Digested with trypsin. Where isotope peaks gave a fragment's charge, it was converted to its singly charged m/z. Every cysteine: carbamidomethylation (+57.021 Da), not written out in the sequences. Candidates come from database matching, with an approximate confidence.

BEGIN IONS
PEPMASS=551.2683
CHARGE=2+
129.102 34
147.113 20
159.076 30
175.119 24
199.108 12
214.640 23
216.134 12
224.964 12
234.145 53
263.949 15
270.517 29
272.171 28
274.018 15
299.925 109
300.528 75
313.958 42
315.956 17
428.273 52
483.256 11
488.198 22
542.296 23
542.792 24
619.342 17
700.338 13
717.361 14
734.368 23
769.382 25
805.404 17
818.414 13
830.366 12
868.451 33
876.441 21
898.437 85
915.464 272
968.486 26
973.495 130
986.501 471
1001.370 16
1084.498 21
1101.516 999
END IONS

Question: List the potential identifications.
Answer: DAPTSSDRPR
Assignment confidence: 0.99

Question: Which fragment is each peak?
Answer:
| m/z | ion |
|---|---|
| 159.076 | a2 |
| 175.119 | y1 |
| 272.171 | y2 |
| 428.273 | y3 |
| 488.198 | internal-PTSSD |
| 700.338 | y6-NH3 |
| 717.361 | y6 |
| 818.414 | y7 |
| 830.366 | b8 |
| 898.437 | y8-NH3 |
| 915.464 | y8 |
| 968.486 | y9-H2O |
| 986.501 | y9 |

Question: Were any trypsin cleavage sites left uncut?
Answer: Missed sites: 0.

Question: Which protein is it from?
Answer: Elongation factor Ts, mitochondrial (LOC104245598, A0A1U7Y8T5, Nicotiana sylvestris), residues 224 to 233; the same sequence is also encoded elsewhere (other genes: 2).

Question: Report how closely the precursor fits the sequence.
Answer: m/z calculated: 551.2678. Resulting error: +0.9 ppm.

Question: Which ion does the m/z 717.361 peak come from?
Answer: That peak, m/z 717.361, is y6: the last 6 residues (SSDRPR), charge 1+.